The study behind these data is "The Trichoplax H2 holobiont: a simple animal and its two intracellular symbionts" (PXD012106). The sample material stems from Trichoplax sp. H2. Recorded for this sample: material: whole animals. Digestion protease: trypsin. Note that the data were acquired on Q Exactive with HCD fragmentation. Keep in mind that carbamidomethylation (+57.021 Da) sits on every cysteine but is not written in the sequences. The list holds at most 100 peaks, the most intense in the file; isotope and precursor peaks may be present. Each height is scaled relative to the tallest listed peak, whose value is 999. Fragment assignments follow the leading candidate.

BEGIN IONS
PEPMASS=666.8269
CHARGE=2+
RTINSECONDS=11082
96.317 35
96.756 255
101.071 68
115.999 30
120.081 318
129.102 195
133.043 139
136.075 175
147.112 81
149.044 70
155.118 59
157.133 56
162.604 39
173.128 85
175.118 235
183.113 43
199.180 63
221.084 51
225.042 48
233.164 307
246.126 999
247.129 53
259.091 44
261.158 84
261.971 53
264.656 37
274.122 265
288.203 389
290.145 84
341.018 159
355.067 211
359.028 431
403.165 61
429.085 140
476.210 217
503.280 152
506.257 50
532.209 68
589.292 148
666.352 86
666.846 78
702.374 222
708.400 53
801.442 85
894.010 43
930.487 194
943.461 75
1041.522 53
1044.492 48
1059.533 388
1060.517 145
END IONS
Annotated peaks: 175.118 y1+ +R; 290.145 y2+ +D; 476.210 y4+ +GE; 589.292 y5+ +I; 702.374 y6+ +I; 801.442 y7+ +V; 930.487 y8+ +E; 1059.533 y9+ +E; 274.122 b2+ +CI; 403.165 b3+ +E; 532.209 b4+ +E; 1041.522 y9-H2O+; 133.043 a1+; 246.126 a2+; 259.091 int(EE); 247.129 a2+ iso1
Suggested sequence: CIEEVIIGEDR 99%
Mods: only the fixed ones
Molecular formula: C55H93N15O21S
Theoretical neutral mass: 1331.6391 Da
Error: +0.1 ppm
Matched intensity: 44%
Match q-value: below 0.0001
Residues whose order the peaks leave open: C1-I2, G8-E9